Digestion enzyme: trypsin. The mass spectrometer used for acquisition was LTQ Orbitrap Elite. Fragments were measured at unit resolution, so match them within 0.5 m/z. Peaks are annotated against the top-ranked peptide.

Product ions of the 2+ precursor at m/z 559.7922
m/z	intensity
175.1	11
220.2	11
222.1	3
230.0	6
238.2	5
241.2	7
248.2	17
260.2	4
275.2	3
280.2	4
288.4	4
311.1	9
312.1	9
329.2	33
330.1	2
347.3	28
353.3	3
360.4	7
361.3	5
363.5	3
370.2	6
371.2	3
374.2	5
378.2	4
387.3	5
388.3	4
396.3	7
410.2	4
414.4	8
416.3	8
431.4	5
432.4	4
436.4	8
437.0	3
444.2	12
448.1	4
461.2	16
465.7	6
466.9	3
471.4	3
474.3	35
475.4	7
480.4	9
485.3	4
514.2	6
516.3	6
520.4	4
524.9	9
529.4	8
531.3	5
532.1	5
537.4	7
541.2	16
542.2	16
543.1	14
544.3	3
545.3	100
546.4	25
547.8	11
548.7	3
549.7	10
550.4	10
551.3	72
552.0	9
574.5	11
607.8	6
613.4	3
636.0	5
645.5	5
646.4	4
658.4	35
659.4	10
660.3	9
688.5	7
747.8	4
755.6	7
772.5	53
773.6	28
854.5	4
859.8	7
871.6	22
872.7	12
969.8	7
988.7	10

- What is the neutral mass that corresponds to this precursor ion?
  1117.570 Da; that is (m/z − 1.00728) times 2.

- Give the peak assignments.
  175.1 [y1] | 220.2 [a2] | 230.0 [b2-H2O] | 248.2 [b2] | 329.2 [b3-H2O] | 347.3 [b3] | 360.4 [y2] | 436.4 [y7++] | 444.2 [b4-NH3] | 461.2 [b4] | 474.3 [y3] | 475.4 [y3 isotope] | 545.3 [y4] | 546.4 [y4 isotope] | 658.4 [y5] | 659.4 [y5 isotope] | 772.5 [y6] | 773.6 [y6 isotope] | 871.6 [y7] | 872.7 [y7 isotope]

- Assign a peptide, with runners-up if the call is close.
  C[+57.0215]SVNLANK[+57.0215]R (strong, 90%)

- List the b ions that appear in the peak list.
  b2, b3 and b4.

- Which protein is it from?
  Four and a half LIM domains protein 1 (Fhl1, P97447), residues 255 to 263.

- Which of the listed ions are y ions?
  y1, y2, y3, y4, y5, y6 and y7.